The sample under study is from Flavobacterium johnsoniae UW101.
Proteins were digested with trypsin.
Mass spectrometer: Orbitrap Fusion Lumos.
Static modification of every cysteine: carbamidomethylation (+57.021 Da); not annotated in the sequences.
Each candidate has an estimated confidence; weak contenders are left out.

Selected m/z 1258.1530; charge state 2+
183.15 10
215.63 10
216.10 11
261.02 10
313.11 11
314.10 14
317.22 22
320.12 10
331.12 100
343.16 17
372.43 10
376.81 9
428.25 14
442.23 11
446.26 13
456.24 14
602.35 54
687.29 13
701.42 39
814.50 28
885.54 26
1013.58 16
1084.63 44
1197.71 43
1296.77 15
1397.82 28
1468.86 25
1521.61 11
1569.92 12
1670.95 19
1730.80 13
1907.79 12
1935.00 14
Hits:
1) TNDLAGDGTTTATVLAQAIVK[Formyl]EGLK, probability 0.90
Molecular formula: C107H183N29O40 | Theoretical neutral mass: 2514.3177 Da | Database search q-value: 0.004 | From protein: Chaperonin GroEL (groEL, A5FIV1) | Location: 80-104 | Protein's organism: Flavobacterium johnsoniae | Neutral mass: 2514.291 Da
Fragment ions: 317.22 = y3, 446.26 = y4, 602.35 = y5, 701.42 = y6, 814.50 = y7, 885.54 = y8, 1013.58 = y9, 1084.63 = y10, 1197.71 = y11, 1296.77 = y12, 1397.82 = y13, 1468.86 = y14, 1569.92 = y15, 1670.95 = y16, 216.10 = b2, 331.12 = b3, 687.29 = b7, 428.25 = y4-H2O, 313.11 = b3-H2O, 314.10 = b3-NH3, 343.16 = int(NDL), 456.24 = int(K[Formyl]EGL)